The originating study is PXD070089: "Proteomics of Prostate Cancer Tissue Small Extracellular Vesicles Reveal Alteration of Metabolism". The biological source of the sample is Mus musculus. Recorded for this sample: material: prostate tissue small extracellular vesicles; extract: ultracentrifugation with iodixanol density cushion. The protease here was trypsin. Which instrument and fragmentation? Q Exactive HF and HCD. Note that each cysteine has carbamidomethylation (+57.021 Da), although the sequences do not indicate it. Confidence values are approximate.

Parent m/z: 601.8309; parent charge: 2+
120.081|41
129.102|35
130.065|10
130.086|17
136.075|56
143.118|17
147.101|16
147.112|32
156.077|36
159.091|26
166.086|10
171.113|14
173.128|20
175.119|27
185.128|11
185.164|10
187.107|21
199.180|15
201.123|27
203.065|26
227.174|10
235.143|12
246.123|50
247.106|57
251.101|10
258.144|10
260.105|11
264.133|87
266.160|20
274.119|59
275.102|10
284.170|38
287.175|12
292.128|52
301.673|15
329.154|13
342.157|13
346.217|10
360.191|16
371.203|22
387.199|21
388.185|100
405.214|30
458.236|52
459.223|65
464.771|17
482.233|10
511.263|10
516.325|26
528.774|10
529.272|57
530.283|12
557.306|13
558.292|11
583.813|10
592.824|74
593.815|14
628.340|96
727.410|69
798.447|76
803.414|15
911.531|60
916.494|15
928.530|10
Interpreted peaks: y1 +K 147.112; y2 +H 284.170; y3 +S 371.203; y4 +S 458.236; y5 +A 529.272; y6 +V 628.340; y7 +V 727.410; y8 +A 798.447; y9 +L 911.531; b2 +QY 292.128; b3 +L 405.214; b10 2+ 528.774; y1-H2O 129.102; y1-NH3 130.086; y2-H2O 266.160; y5-H2O 511.263; b2-H2O 274.119; b2-NH3 275.102; b3-H2O 387.199; b3-NH3 388.185; b4-NH3 459.223; b5-H2O 557.306; b5-NH3 558.292; a2 264.133; parent-H2O 2+ 592.824; internal-AV-CO 143.118; internal-AV 171.113; internal-LA 185.128; internal-VAS 258.144; immonium Y 136.075
Peptide: QYLAVVASSHK - 99%
Elemental formula: C54H87N15O16
Theoretical neutral mass: 1201.6455 Da
Error: +1.4 ppm
Share of listed intensity explained: 66%
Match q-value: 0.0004
Source protein: Myosin-11 (Myh11, O08638)
Peptide ends: one end was not made by the enzyme
Residues the ladder does not order: Q1-Y2